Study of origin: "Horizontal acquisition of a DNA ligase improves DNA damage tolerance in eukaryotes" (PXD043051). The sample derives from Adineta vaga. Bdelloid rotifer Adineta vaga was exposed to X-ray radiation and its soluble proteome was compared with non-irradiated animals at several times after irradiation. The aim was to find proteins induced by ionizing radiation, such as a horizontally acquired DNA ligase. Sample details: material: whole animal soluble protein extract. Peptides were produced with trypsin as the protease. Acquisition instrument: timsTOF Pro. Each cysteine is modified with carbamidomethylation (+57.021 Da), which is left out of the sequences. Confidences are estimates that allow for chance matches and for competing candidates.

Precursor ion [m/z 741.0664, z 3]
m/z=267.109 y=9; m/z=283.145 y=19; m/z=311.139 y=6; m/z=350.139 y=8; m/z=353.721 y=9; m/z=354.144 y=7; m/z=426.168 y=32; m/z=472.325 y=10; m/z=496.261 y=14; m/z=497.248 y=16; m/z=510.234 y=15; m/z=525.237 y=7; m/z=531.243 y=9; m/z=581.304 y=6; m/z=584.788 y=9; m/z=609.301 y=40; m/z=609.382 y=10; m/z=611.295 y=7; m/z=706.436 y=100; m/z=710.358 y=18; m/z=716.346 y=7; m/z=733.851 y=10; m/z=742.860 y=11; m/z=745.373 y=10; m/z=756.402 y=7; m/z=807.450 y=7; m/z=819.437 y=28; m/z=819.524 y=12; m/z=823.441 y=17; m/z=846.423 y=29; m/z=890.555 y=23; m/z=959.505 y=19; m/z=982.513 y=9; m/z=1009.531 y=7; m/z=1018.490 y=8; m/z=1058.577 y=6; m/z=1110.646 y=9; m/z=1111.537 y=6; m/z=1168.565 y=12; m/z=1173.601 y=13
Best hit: GVTHDVPIYEGYALPHAILR
Confidence: high, 99%
Calculated mass: 2220.1691 Da
Precursor mass error: +3.7 ppm
Share of listed intensity explained: 51%
Bonds covered: 11 of 19
Measured neutral mass: 2220.177 Da
Cleavage: one end was not made by the enzyme
Annotation:
706.436	y6
609.301	b6
819.437	b8
890.555	y8
510.234	b5
1168.565	b11
819.524	y7
472.325	y4
609.382	y5
584.788	b11++
1110.646	y10
353.721	y6++
982.513	b9
354.144	int THD
1111.537	b10
581.304	a6